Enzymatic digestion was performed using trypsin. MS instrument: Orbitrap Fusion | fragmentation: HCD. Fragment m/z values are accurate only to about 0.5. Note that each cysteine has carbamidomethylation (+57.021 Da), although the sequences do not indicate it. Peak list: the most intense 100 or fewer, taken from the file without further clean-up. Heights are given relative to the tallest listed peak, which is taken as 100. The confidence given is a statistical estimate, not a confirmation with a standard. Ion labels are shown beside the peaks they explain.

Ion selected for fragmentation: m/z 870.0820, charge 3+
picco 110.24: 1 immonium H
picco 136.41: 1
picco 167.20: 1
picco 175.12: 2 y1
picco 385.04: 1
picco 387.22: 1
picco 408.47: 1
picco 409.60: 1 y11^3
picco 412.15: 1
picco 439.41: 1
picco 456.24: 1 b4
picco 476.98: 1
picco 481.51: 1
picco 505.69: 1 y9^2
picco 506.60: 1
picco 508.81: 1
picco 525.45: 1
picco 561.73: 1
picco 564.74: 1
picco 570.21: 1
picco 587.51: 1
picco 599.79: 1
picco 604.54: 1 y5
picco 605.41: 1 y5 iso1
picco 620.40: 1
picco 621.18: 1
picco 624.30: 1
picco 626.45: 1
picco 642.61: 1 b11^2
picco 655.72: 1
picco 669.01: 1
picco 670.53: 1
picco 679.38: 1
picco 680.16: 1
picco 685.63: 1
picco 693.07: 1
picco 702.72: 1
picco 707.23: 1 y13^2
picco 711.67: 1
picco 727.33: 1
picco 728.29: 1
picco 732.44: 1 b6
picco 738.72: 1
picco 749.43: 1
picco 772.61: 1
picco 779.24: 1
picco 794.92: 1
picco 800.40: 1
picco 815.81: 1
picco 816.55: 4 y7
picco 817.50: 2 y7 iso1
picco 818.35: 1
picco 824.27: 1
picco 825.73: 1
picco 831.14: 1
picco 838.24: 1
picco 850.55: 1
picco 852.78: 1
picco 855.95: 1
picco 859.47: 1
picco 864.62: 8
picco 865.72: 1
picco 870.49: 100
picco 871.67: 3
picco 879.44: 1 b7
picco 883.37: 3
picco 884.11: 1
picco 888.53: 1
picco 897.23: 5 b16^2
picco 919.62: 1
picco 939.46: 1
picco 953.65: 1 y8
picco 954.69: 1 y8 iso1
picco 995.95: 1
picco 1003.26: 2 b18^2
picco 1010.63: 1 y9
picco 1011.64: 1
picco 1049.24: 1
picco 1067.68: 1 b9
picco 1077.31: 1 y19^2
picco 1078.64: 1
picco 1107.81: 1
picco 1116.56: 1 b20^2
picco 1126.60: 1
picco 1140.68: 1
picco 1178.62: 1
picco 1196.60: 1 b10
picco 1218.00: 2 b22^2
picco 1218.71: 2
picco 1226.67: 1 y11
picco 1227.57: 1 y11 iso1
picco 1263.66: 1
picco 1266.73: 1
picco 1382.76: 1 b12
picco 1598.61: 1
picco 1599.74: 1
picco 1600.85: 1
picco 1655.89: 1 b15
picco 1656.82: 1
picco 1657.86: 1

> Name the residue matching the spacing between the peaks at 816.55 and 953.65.
Difference 137.10, in line with histidine (H) (residue mass 137.06).

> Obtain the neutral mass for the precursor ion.
2607.224 Da, calculated as (m/z − 1.00728) × 3.

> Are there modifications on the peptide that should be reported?
No reportable modification.

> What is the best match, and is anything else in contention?
- PRSDYLFTSESVSEGHPDKVSDR: firm, 99%

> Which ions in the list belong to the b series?
b4, b6, b7, b9, b10, b11, b12, b15, b16, b18, b20 and b22.

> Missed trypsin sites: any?
2 (after R2 and K19).

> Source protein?
S-adenosylmethionine synthase (metK, A9W731), residues 2 to 24.